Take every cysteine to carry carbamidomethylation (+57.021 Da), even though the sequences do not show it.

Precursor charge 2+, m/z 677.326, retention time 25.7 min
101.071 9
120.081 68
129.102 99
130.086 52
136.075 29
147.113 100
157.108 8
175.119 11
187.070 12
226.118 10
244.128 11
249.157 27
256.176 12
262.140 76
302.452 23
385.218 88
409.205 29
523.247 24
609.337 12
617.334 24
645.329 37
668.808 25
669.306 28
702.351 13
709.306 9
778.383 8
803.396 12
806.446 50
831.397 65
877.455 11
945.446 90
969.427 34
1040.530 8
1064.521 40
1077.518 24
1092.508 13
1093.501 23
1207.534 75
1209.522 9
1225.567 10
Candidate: RVEPYGENFN(+0.98)K (0.99)
Modifications: deamidation on N10 | Formula: C60H88N16O20 | Calculated monoisotopic mass: 1352.6361 Da | Bonds covered: 8 of 10 | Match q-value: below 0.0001 | Protein match: Apolipoprotein A-IV (APOA4, P06727) | Position in protein: 306-316 | Organism: Homo sapiens | Precursor neutral mass: 1352.637 Da | Order not shown by the fragments: R1-V2, P4-Y5
Annotated peaks: y1 (147.113), y2 (262.140), y3 (409.205), y4 (523.247), y6 (709.306), y8 (969.427), b2 (256.176), b3 (385.218), b5 (645.329), b6 (702.351), b7 (831.397), b8 (945.446), b9 (1092.508), b10 (1207.534), y1-H2O (129.102), y1-NH3 (130.086), y2-H2O (244.128), a5 (617.334), a7 (803.396), precursor-NH3(2+) (668.808), int(GE) (187.070), immonium F (120.081), immonium Y (136.075), precursor-NH3(2+) M+1 (669.306)

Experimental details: Sample: Homo sapiens. Sample conditions: material: depleted plasma; treatment: adalimumab; clinical group: axial spondyloarthritis, non-responder. The peptides result from digestion with trypsin. Measurements were performed with Q Exactive HF as the instrument.